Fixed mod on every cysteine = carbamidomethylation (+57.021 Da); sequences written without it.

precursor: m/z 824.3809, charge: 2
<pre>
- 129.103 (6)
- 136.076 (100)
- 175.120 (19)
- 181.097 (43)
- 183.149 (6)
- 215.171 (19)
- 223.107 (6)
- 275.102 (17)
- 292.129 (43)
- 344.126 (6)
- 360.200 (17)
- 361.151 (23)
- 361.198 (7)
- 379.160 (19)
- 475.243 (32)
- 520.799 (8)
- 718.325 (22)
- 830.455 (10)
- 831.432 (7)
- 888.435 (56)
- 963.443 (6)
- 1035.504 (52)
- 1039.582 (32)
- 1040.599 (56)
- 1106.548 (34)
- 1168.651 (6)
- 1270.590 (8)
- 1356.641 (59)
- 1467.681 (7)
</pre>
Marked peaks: 136.076 [imm. Y], 1356.641 [y11], 888.435 [y7], 1035.504 [y8], 292.129 [b2], 1106.548 [y9], 475.243 [y3], 361.151 [b3-H2O], 718.325 [y5], 379.160 [b3], 175.120 [y1], 275.102 [b2-NH3], 361.198 [y2], 1467.681 [y12-NH3]
Top candidate: YQSYAFGIQDNWR
Reliability: 99%
PTMs: none
Chemical formula: C76H102N20O22
Intensity explained: 67%
Cleavages seen: 9 of 12
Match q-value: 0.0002
Order not fixed by the main ion series: Y1-Q2, G7-I8, Q9-D10

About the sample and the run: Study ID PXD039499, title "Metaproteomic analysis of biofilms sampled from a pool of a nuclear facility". Biofilms were scraped from the walls of a nuclear facility storage pool at four locations. Each sample was analysed once by metaproteomics to identify taxa and compare the functions of the two main genera. Bead-beating extraction, short SDS-PAGE band, reduction and alkylation, trypsin digestion; nanoLC on C18, 60 min gradient, Q Exactive HF data-dependent top20. Conditions of this sample: organism: biofilm bacterial community (Sphingomonas, Caulobacter, Acidovorax); material: biofilm scraped from pool wall; setting: storage pool for radioactive materials in a nuclear facility. Peptides were generated by digestion with trypsin. Analysis was carried out on Q Exactive HF.